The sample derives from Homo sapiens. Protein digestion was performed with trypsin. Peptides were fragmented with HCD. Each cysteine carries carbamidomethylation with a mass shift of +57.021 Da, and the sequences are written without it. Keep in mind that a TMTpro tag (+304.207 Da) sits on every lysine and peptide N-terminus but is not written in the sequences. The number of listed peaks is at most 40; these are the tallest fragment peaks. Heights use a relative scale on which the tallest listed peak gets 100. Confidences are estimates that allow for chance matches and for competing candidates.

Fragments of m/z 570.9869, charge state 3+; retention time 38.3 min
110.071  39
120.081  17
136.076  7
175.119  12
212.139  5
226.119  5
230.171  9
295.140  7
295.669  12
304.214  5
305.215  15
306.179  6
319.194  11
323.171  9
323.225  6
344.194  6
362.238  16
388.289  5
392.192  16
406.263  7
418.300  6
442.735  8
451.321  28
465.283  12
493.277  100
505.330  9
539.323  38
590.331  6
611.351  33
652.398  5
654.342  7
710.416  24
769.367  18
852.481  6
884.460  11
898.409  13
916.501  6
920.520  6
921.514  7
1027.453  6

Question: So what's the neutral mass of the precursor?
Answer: Applying (m/z − 1.00728) × 3 yields 1709.939 Da.

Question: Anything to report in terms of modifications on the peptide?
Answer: No.

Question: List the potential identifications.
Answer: GMPPQSVVCK
Match confidence: very high, 99%

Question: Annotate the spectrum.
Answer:
y1 451.321
y2 611.351
y2(2+) 306.179
y3 710.416
b1 362.238
b2 493.277
b3 590.331
b6-H2O 884.460
a2 465.283
internal-PQ 226.119
internal-PPQ 323.171
tag ion 305.215

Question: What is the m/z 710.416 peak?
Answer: You are looking at y3 at m/z 710.416, which corresponds to the last 3 residues (VCK), charge 1+.

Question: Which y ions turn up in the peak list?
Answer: y1, y2 and y3.